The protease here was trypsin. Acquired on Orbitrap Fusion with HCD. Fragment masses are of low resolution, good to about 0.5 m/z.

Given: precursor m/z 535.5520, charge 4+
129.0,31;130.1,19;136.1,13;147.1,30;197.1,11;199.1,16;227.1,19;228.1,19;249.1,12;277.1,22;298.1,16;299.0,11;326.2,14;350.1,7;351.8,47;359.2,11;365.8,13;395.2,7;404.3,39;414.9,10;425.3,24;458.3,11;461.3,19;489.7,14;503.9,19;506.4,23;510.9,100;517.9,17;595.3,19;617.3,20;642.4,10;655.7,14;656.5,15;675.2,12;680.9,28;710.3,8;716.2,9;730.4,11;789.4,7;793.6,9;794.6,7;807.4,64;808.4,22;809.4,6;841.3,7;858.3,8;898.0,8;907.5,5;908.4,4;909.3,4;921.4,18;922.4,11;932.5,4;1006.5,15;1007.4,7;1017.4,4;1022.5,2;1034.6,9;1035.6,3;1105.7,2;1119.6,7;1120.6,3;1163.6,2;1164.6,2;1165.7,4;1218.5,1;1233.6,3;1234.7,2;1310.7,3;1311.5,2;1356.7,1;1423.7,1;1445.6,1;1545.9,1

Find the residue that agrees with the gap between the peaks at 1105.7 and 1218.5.
Peak-to-peak difference 112.8; matches leucine or isoleucine (L/I), residue mass 113.1.

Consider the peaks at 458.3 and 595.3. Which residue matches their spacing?
The observed gap, 137.0, agrees with the residue mass of histidine (H), 137.1.

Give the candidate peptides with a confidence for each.
VPEVKYIFELNPDHVLVK
Est. probability: 99%

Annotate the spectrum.
y7 at 807.4; y7++ at 404.3; y1-H2O at 129.0; y1 at 147.1; y17+++ at 680.9; b4 at 425.3; y7 isotope at 808.4; b5++ at 277.1; y5 at 595.3; y8++ at 461.3; y8 at 921.4; y9++ at 517.9; a3 or y5++ at 298.1; y11++ at 655.7; b3 at 326.2; imm. Y at 136.1; y3 at 359.2; b2 at 197.1; y8 isotope at 922.4; y4 at 458.3; y9 at 1034.6; b6 at 716.2; y6 at 710.3; y7-H2O at 789.4; b14++ at 841.3; y15++ at 907.5; y9-NH3 at 1017.4; y9 isotope at 1035.6; y11 at 1310.7; y10 at 1163.6; b9 at 1105.7; y11 isotope at 1311.5; b10 at 1218.5; y12 at 1423.7

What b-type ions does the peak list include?
b2, b3, b4, b5, b6, b9, b10 and b14.

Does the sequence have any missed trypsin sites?
Number missed: 1, directly after K5.

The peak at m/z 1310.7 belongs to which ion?
m/z 1310.7 is assigned as y11, that is, the last 11 residues (FELNPDHVLVK), charge 1+.

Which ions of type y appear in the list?
y1, y3, y4, y5, y6, y7, y8, y9, y10, y11, y12, y15 and y17.